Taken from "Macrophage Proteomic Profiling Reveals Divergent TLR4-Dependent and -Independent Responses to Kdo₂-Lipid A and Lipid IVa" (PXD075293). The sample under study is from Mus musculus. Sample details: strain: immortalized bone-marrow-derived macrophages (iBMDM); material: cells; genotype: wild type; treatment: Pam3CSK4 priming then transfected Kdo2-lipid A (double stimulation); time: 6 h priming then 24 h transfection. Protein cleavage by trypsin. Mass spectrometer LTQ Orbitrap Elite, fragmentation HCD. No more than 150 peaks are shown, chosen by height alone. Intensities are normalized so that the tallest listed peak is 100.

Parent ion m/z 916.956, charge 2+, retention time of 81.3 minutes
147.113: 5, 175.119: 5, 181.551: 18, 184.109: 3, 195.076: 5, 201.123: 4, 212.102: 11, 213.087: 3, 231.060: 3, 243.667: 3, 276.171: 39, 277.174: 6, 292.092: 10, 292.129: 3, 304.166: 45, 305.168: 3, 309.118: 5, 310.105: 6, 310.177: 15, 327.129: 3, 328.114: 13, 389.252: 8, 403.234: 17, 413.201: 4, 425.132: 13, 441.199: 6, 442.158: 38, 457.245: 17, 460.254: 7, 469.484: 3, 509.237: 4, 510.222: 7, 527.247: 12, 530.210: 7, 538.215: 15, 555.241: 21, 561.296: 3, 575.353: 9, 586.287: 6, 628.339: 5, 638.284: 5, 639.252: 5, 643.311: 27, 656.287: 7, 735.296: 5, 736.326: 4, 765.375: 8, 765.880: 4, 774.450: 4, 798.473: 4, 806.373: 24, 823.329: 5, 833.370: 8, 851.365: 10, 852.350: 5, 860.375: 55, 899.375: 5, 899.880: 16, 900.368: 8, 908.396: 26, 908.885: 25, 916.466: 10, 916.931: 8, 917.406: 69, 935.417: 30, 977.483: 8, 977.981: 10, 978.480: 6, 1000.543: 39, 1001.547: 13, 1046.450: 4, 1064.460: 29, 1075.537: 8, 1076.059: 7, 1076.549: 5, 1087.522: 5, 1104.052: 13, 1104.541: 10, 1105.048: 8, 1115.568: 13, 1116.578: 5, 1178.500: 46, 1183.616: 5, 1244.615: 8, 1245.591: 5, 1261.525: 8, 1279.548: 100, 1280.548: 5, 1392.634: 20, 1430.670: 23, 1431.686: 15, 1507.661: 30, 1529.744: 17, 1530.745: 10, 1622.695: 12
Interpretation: [Carbamidomethyl]-VFVGEEDPEAQSVTLR (likely, 65%)
Neutral mass: 1831.897 Da
Identified fragments: 175.119 -> y1+ | 389.252 -> y3+ | 575.353 -> y5+ | 774.450 -> y7+ | 1000.543 -> y9+ | 1115.568 -> y10+ | 1244.615 -> y11+ | 1430.670 -> y13+ | 1529.744 -> y14+ | 765.375 -> y14++ | 304.166 -> b2+ | 403.234 -> b3+ | 460.254 -> b4+ | 833.370 -> b7+ | 276.171 -> a2+ | 277.174 -> a2+ M+1 | 305.168 -> b2+ M+1 | 765.880 -> y14++ M+1 | 1001.547 -> y9+ M+1 | 1116.578 -> y10+ M+1 | 1431.686 -> y13+ M+1 | 1530.745 -> y14+ M+1